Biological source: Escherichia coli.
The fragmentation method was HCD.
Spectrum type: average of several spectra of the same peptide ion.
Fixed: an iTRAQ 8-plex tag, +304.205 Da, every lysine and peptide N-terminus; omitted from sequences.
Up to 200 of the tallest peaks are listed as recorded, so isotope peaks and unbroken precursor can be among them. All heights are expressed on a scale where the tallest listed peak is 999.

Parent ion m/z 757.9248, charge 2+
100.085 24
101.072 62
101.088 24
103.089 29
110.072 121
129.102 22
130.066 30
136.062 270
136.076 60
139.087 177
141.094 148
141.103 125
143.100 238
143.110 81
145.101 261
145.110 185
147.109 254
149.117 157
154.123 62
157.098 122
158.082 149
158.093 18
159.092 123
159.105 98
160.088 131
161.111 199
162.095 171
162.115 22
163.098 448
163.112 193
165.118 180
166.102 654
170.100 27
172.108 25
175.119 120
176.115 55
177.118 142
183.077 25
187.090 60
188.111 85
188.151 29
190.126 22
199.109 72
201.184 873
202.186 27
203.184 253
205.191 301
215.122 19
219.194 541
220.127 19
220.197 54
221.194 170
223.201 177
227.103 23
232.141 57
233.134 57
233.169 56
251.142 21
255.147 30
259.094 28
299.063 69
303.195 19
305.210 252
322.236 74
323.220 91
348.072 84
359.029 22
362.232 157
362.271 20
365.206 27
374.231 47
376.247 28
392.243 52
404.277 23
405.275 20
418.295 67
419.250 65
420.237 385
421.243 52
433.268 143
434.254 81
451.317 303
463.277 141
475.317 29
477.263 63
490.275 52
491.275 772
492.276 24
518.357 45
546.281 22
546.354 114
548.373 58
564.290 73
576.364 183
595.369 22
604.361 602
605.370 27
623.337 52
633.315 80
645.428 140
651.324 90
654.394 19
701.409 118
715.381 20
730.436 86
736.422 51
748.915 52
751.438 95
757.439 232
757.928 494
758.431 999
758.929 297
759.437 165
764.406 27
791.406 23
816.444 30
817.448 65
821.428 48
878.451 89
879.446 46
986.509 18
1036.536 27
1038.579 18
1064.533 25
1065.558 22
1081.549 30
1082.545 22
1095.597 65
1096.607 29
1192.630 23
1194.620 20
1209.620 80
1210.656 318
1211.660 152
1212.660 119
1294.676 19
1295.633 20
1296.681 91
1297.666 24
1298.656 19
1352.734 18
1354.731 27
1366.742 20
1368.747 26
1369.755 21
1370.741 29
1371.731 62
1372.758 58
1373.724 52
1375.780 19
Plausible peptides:
1. DGSSIGGWK, fairly confident
Modified residues: only the fixed ones
Calculated monoisotopic mass: 1513.8350 Da
Bond coverage: 8 of 8
Fragment matches:
  159.092 Imm-W
  305.210 cleaved tag
  392.243 a1
  420.237 b1
  421.243 b1 13C
  451.317 y1
  477.263 b2
  546.281 b3-H2O
  564.290 b3
  623.337 a4
  633.315 b4-H2O
  651.324 b4
  736.422 a5
  748.915 parent-H2O^2+
  751.438 y4
  757.928 parent^2+
  764.406 b5
  821.428 b6
  878.451 b7
  879.446 b7 13C
  1036.536 a8
  1038.579 y7
  1064.533 b8
  1095.597 y8
  1096.607 y8 13C